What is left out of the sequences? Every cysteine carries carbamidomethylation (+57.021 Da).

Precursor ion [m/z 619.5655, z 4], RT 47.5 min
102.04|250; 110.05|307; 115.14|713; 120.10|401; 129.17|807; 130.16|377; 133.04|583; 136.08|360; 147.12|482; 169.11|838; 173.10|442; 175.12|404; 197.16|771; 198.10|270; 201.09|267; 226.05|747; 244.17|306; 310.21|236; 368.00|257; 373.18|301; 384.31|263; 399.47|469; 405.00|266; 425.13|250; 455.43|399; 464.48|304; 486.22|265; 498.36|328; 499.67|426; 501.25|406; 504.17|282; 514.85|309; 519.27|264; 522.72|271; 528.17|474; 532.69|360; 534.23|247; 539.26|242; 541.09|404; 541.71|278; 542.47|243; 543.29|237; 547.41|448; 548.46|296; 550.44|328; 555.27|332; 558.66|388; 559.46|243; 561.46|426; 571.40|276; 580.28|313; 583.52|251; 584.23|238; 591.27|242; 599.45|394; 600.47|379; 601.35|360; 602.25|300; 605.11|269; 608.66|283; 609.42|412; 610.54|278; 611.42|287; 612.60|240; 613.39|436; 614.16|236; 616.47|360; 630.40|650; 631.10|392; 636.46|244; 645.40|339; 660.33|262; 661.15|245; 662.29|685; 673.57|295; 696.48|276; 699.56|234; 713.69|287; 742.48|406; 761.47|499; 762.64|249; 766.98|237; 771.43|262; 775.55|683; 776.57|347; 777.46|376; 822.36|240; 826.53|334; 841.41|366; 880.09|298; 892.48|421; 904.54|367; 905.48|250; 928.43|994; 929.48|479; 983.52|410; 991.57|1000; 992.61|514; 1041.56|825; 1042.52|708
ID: KDKGGINLTATCPQSELDAETVK, very high, 99%
PTMs: only the fixed ones; Theoretical neutral mass: 2474.2323 Da; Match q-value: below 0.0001; Species: Mus musculus
Peak identities: {"y1": 147.12, "y5": 547.41, "y6": 662.29, "y7": 775.55, "y8": 904.54, "y9": 991.57, "b2": 244.17, "b5": 486.22, "b6": 599.45, "b8": 826.53, "b9(2+)": 464.48, "b11(2+)": 550.44, "b12(2+)": 630.40, "y1-H2O": 129.17, "b7-NH3": 696.48, "a6": 571.40, "y7 iso1": 776.57, "y8 iso1": 905.48, "y9 iso1": 992.61}

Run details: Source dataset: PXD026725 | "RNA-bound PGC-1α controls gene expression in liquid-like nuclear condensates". organism=Mus musculus. Protein cleavage by trypsin. Fragments were measured at unit resolution, so match them within 0.5 m/z.